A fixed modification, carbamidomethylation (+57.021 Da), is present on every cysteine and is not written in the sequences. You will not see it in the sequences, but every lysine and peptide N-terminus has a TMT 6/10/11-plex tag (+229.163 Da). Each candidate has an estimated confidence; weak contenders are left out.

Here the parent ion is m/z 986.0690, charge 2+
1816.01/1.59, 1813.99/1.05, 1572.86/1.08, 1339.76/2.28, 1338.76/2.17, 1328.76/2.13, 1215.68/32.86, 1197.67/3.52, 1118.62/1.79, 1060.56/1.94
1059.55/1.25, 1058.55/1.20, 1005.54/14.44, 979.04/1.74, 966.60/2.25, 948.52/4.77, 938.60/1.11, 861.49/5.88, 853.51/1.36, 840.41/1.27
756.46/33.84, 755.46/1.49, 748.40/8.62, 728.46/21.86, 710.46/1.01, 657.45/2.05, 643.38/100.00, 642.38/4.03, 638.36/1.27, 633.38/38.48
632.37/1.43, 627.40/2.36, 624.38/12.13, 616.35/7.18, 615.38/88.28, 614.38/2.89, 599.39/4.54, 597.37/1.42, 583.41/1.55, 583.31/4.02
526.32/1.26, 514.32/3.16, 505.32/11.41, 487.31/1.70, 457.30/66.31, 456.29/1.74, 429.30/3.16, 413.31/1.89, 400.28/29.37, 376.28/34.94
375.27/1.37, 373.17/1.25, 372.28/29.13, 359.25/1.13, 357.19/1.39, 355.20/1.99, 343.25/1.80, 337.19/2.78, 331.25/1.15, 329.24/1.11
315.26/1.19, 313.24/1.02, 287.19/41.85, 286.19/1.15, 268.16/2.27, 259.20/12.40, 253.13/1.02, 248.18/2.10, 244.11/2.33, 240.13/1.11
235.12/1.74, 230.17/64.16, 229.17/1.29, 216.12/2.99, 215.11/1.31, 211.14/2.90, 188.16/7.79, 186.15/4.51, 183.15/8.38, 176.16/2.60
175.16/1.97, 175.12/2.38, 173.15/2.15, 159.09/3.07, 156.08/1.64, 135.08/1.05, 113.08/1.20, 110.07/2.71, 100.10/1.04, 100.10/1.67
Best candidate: GIGWIPIGSLDQEK
Confidence: 0.99
Other contenders: n/a
Elemental formula: C85[13C]8H149N19[15N]2O25
Error: -0.4 ppm
Intensity explained: 86%
Neutral mass: 1970.123 Da
Order taken from the database: none
Annotated peaks: y(1) at 376.28, y(2) at 505.32, y(3) at 633.38, y(4) at 748.40, y(5) at 861.49, y(6) at 948.52, y(7) at 1005.54, y(8) at 1118.62, y(9) at 1215.68, y(10) at 1328.76, b(1) at 287.19, b(2) at 400.28, b(3) at 457.30, b(4) at 643.38, b(5) at 756.46, b(6) at 853.51, b(7) at 966.60, b(11) at 1338.76, y(1)-NH3 at 359.25, y(2)-H2O at 487.31, y(3)-NH3 at 616.35, y(9)-H2O at 1197.67, a(1) at 259.20, a(2) at 372.28, a(3) at 429.30, a(4) at 615.38, a(5) at 728.46, a(7) at 938.60, int. IP-CO at 183.15, int. IP at 211.14, int. GW at 244.11, int. PIG at 268.16, int. PIGS at 355.20, int. IGW at 357.19, int. GSLD at 373.17, int. PIGSLD at 583.31, immonium W at 159.09, cleaved tag at 230.17, b(11) isotope at 1339.76

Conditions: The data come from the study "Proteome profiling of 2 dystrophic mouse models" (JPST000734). The origin of the sample is Mus musculus. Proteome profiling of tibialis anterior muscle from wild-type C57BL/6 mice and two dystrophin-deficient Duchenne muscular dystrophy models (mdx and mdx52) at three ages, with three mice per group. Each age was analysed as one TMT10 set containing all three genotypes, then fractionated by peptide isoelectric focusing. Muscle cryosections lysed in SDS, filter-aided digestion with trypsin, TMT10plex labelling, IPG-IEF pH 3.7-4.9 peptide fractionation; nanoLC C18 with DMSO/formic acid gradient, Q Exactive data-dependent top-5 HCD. Sample details: strain: C57BL/6 background; material: tibialis anterior muscle; health: mixed: healthy and Duchenne muscular dystrophy models; multiplexed genotypes: wild type, mdx, mdx52 (3 mice each); fraction: IEF fraction 50. Proteolysis was carried out with trypsin. Mass spectrometer: Q Exactive. Fragmentation method: HCD.